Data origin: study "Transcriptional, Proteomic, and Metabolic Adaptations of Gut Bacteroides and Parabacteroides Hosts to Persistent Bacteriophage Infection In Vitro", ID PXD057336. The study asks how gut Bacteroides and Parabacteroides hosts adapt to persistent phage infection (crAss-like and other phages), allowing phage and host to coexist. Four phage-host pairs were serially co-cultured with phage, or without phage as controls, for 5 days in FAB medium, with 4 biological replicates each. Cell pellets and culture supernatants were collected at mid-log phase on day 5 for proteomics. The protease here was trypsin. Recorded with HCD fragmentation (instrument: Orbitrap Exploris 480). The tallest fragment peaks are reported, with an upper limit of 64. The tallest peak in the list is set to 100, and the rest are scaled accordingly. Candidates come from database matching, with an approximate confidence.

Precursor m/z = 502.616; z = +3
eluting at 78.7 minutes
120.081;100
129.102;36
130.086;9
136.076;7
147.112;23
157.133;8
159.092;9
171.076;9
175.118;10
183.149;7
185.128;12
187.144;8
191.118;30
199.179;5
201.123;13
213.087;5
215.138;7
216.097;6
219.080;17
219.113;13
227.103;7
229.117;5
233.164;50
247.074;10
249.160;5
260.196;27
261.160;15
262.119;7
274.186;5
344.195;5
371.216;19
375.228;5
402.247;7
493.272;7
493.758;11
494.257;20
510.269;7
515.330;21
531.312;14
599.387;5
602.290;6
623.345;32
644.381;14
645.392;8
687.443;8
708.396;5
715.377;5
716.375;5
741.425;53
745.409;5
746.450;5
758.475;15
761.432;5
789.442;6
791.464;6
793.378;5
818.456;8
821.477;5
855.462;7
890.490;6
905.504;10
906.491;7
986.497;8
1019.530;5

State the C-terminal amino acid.
Residue: lysine (K).

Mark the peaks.
mz,ion
147.112,y1
260.196,y2
531.312,y5
791.464,y7
905.504,y8
623.345,y11++
261.160,b2
715.377,b6
129.102,y1-H2O
130.086,y1-NH3
233.164,a2
602.290,int PDKNF
120.081,imm(F)

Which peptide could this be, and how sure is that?
#1 LFPDKNFIGVDIK 99%

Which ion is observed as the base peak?
The annotation at m/z 120.081 is imm(F), which stands for the immonium ion of phenylalanine.